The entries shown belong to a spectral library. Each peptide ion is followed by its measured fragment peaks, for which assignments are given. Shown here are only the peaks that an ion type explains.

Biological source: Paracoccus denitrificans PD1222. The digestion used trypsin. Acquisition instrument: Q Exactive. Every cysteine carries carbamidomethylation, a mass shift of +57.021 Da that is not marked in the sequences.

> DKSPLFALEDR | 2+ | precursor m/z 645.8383
• (120.081,6%) <F immonium>
• (157.098,5%) <internal SP-CO>
• (175.119,34%) <y1>
• (183.149,24%) <internal PL-CO>
• (185.092,7%) <internal SP>
• (211.144,19%) <internal PL>
• (226.119,57%) <b2-H2O>
• (227.102,6%) <b2-NH3>
• (244.129,59%) <b2>
• (280.165,6%) <internal SPL-H2O>
• (290.146,12%) <y2>
• (298.176,6%) <internal SPL>
• (313.150,24%) <b3-H2O>
• (331.162,42%) <b3>
• (419.191,5%) <y3>
• (480.760,12%) <y8^2>
• (514.261,5%) <y4-H2O>
• (532.274,10%) <y4>
• (603.310,23%) <y5>
• (750.378,35%) <y6>
• (863.462,14%) <y7>
• (960.515,100%) <y8>
• (1029.540,7%) <y9-H2O>
• (1047.548,53%) <y9>
Confidence in the match: confident

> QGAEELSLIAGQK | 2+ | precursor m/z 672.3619
• (101.072,36%) <a1>
• (102.056,37%) <E immonium>
• (129.066,13%) <internal GA>
• (129.103,33%) <y1-H2O>
• (130.086,14%) <y1-NH3>
• (147.113,30%) <y1>
• (158.093,13%) <a2>
• (168.077,19%) <b2-H2O>
• (169.061,14%) <b2-NH3>
• (186.087,46%) <b2>
• (201.087,48%) <internal AE>
• (201.123,6%) <internal LS>
• (239.114,12%) <b3-H2O>
• (240.098,41%) <b3-NH3>
• (241.081,26%) <internal EE-H2O>
• (257.124,38%) <b3>
• (257.160,8%) <y2-H2O>
• (258.148,10%) <y2-NH3>
• (259.093,31%) <internal EE>
• (275.171,10%) <y2>
• (312.120,12%) <internal AEE-H2O>
• (314.208,7%) <internal LSL>
• (315.166,6%) <y3-NH3>
• (330.130,16%) <internal AEE>
• (332.193,58%) <y3>
• (368.156,21%) <b4-H2O>
• (369.140,44%) <b4-NH3>
• (403.230,98%) <y4>
• (497.199,12%) <b5-H2O>
• (498.184,44%) <b5-NH3>
• (516.315,45%) <y5>
• (610.281,6%) <b6-H2O>
• (611.271,9%) <b6-NH3>
• (629.399,24%) <y6>
• (663.357,100%) <p-H2O^2>
• (697.314,9%) <b7-H2O>
• (698.302,7%) <b7-NH3>
• (716.430,100%) <y7>
• (810.401,14%) <b8-H2O>
• (829.515,64%) <y8>
• (923.483,12%) <b9-H2O>
• (924.475,12%) <b9-NH3>
• (940.546,6%) <y9-H2O>
• (958.558,40%) <y9>
• (994.517,8%) <b10-H2O>
• (1087.599,23%) <y10>
• (1158.636,15%) <y11>
• (1215.661,11%) <y12>
Confidence in the match: confident